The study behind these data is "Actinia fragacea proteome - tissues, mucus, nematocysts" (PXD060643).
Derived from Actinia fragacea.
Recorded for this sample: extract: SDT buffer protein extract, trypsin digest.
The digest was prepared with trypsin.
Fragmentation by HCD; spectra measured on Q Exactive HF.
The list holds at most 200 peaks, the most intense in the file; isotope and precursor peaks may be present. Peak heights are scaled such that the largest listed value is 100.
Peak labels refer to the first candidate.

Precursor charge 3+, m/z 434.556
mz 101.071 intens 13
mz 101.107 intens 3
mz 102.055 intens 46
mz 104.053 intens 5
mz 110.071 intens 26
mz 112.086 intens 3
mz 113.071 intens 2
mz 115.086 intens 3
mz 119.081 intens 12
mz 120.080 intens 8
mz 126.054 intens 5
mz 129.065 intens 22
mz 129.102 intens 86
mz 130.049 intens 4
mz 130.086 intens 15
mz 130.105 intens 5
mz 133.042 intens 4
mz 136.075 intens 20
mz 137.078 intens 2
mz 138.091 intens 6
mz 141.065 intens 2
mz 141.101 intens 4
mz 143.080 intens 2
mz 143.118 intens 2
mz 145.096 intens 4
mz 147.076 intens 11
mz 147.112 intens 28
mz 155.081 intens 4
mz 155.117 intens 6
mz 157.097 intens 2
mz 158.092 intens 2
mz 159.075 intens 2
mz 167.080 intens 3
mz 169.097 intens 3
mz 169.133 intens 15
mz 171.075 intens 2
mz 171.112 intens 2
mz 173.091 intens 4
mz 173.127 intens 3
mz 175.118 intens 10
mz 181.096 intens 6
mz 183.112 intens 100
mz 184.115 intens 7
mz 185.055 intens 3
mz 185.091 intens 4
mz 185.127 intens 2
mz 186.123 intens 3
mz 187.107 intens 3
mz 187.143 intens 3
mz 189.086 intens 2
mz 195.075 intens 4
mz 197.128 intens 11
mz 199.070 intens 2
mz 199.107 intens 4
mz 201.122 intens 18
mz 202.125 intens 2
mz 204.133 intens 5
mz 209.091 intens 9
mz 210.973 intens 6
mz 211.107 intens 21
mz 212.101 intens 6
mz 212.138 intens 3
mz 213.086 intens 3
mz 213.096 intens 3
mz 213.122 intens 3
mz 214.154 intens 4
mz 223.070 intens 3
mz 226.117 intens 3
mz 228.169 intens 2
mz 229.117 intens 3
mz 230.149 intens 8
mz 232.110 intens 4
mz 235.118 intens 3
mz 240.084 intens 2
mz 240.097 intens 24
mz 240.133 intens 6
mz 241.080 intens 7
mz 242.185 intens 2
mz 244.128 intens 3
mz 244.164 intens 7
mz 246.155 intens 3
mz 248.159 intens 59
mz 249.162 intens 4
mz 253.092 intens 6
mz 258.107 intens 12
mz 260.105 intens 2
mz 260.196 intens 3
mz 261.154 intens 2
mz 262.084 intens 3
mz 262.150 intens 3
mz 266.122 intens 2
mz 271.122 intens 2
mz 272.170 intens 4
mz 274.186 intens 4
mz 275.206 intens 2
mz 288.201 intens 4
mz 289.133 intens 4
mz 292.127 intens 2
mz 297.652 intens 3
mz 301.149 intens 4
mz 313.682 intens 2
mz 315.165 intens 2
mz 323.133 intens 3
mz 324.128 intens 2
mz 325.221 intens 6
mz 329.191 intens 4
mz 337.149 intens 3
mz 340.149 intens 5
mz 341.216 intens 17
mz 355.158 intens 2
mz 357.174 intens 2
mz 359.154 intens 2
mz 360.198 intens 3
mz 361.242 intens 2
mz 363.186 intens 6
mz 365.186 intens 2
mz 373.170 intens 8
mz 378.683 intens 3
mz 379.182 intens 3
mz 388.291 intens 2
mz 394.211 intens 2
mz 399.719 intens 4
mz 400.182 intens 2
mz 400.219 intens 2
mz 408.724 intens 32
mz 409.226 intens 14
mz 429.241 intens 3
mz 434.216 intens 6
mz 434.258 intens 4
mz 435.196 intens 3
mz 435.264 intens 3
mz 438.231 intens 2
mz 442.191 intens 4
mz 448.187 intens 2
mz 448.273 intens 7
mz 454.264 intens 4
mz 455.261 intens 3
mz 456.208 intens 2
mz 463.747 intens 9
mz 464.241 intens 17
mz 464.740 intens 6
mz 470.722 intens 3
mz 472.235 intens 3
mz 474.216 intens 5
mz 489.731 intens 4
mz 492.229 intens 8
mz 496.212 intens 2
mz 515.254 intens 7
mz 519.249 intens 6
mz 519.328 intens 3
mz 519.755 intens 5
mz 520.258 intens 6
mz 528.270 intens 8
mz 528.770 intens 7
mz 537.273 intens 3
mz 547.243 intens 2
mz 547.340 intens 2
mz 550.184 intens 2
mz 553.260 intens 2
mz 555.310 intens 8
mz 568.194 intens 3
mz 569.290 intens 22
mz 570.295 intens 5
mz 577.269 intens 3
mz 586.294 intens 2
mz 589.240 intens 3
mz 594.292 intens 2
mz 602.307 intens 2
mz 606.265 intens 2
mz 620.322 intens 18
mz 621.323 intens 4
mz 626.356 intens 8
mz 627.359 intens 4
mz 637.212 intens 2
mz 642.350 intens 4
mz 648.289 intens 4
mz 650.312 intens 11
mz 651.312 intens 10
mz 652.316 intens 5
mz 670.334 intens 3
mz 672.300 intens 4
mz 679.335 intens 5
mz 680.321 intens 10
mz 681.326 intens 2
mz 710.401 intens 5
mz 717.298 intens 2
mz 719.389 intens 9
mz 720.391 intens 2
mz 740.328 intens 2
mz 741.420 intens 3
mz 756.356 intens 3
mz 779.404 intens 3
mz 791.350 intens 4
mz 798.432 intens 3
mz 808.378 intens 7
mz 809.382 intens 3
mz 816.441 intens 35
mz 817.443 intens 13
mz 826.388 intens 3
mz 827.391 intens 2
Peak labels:
m/z 147.112: y1 +K
m/z 248.159: y2 +T
m/z 363.186: y3 +D
m/z 492.229: y4 +E
m/z 620.322: y5 +K
m/z 719.389: y6 +V
m/z 360.198: y6(2+)
m/z 816.441: y7 +P
m/z 408.724: y7(2+)
m/z 537.273: y9(2+) +EQ
m/z 229.117: b2 +EV
m/z 129.102: y1-H2O
m/z 130.086: y1-NH3
m/z 230.149: y2-H2O
m/z 173.091: y3-H2O(2+)
m/z 474.216: y4-H2O
m/z 602.307: y5-H2O
m/z 798.432: y7-H2O
m/z 399.719: y7-H2O(2+)
m/z 463.747: y8-H2O(2+)
m/z 464.241: y8-NH3(2+)
m/z 528.270: y9-H2O(2+)
m/z 211.107: b2-H2O
m/z 340.149: b3-H2O
m/z 102.055: a1
m/z 201.122: a2
m/z 325.221: PVK internal
m/z 337.149: EQP-H2O internal
m/z 355.158: EQP internal
m/z 357.174: VEQ internal
m/z 373.170: KED internal
m/z 454.264: PVKE internal
m/z 472.235: VKED internal
m/z 569.290: PVKED internal
m/z 670.334: PVKEDT internal
m/z 101.071: imm Q
m/z 101.107: imm K
m/z 130.105: y1-H2O M+1
m/z 202.125: a2 M+1
m/z 249.162: y2 M+1
m/z 400.219: y7-H2O(2+) M+1
m/z 409.226: y7(2+) M+1
m/z 464.740: y8-NH3(2+) M+1
m/z 528.770: y9-H2O(2+) M+1
m/z 570.295: PVKED internal M+1
m/z 621.323: y5 M+1
m/z 720.391: y6 M+1
m/z 817.443: y7 M+1
Likeliest peptide: EVEQPVKEDTK
Conf.: 99%
Lower-ranked matches: none found
Share of listed intensity explained: 43% | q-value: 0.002 | Protein: Apoptotic chromatin condensation inducer in the nucleus-like isoform X1 (LOC116289686, A0A6P8H7U3) | Residues: 857-867 | Precursor neutral mass: 1300.646 Da | Order taken from the database: E1-V2, E3-Q4
Probable co-eluting peptide: KDDTEQMNPPK (3+, m/z 434.87): b2 244.128, y2 244.164, y3 341.216, b3 359.154, y4 455.261, b5 589.240, b6 717.298